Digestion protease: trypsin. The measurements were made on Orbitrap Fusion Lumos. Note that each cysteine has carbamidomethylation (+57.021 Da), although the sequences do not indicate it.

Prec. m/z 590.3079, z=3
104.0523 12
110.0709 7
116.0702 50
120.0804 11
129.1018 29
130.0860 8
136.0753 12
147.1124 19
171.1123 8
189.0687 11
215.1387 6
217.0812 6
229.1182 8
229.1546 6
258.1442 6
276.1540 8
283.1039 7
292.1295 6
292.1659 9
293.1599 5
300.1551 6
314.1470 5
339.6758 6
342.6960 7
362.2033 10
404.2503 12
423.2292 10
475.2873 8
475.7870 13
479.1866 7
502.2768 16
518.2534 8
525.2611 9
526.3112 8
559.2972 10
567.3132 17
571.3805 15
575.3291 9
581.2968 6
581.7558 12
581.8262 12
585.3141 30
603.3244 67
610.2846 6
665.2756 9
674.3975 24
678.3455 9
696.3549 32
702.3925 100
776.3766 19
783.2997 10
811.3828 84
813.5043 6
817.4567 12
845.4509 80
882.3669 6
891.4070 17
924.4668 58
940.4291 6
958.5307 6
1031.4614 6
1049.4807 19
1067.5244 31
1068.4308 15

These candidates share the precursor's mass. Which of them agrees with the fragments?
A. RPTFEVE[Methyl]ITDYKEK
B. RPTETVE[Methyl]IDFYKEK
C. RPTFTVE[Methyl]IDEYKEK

Which one? C, RPTFTVE[Methyl]IDEYKEK. The b and y ion matches total 5 for A, 4 for B and 14 for C.

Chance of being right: 90%
Peak assignments:
- b6, 702.3925
- y6, 811.3828
- b7, 845.4509
- b5, 603.3244
- y7, 924.4668
- y5, 696.3549
- y8, 1067.5244
- b5-H2O, 585.3141
- y1-H2O, 129.1018
- a6, 674.3975
- y1, 147.1124
- y4, 567.3132
- b4, 502.2768
- y3, 404.2503
- imm Y, 136.0753
- a7, 817.4567
- imm F, 120.0804
- b7²⁺, 423.2292
- int. YK, 292.1659
- y8-H2O²⁺, 525.2611
- a5, 575.3291
- y5-H2O, 678.3455
- y2, 276.1540
- int. ID, 229.1182
- y1-NH3, 130.0860
- b6-H2O²⁺, 342.6960
- b8, 958.5307
- y2-H2O, 258.1442
- y5-H2O²⁺, 339.6758
- b5-H2O²⁺, 293.1599